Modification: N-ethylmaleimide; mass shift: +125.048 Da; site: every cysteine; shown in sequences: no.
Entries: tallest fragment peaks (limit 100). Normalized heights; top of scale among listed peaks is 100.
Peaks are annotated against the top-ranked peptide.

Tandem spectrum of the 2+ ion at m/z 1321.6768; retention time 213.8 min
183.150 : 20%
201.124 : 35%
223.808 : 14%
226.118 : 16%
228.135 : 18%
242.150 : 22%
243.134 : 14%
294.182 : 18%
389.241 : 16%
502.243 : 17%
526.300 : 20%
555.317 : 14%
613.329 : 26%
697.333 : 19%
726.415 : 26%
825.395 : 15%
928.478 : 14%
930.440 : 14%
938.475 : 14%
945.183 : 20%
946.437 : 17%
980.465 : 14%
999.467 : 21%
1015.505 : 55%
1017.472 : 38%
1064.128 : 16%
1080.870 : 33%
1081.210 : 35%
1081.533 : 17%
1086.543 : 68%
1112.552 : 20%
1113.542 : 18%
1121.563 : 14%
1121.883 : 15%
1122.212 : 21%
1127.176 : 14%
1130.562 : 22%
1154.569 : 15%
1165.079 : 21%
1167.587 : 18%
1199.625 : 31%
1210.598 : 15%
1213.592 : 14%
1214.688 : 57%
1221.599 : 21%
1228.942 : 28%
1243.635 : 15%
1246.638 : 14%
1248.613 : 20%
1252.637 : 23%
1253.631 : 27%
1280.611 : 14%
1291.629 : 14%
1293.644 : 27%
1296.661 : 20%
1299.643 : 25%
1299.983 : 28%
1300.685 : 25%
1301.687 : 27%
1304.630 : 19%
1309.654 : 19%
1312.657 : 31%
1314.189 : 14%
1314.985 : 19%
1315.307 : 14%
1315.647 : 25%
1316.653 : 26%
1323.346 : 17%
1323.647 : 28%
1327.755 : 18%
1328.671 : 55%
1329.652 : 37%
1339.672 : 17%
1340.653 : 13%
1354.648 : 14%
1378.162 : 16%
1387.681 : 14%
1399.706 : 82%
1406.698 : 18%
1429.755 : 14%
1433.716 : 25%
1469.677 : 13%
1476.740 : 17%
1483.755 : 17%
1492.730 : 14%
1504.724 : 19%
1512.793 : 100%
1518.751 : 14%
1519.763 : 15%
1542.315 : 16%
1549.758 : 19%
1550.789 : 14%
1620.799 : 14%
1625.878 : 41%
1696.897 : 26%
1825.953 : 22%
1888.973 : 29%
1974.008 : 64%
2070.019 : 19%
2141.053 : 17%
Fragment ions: {"389.241": "y_3 +LEK", "526.300": "y_4 +H", "613.329": "y_5 +S", "726.415": "y_6 +L", "928.478": "y_8 +SD", "1015.505": "y_9 +S", "1086.543": "y_10 +A", "1199.625": "y_11 +L", "1328.671": "y_12 +E", "1399.706": "y_13 +A", "1512.793": "y_14 +L", "1625.878": "y_15 +L", "1696.897": "y_16 +A", "1825.953": "y_17 +E", "2070.019": "y_19 +DE", "2141.053": "y_20 +A", "1121.563": "y_21++ +T", "1165.079": "y_22++ +S", "1221.599": "y_23++ +I", "201.124": "b_2 +SI", "946.437": "b_9", "1017.472": "b_10 +A", "1130.562": "b_11 +L", "1243.635": "b_12 +L", "1248.613": "b_24++", "555.317": "b_6-H2O", "999.467": "b_10-H2O", "1112.552": "b_11-H2O", "1296.661": "b_13-H2O", "1312.657": "p-H2O++"}
ID: SIISTADEEALLAELASSDLSHLEK
Chance of being right: 99%
Mods: none | Monoisotopic mass: 2641.3334 Da | Precursor mass error: +2.1 ppm | Bond coverage: 20 of 24 | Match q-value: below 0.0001

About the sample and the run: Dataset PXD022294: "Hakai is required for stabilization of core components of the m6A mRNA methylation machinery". The specimen is from Drosophila melanogaster. Enzyme: trypsin. Fragmentation: HCD; instrument: Q Exactive Plus.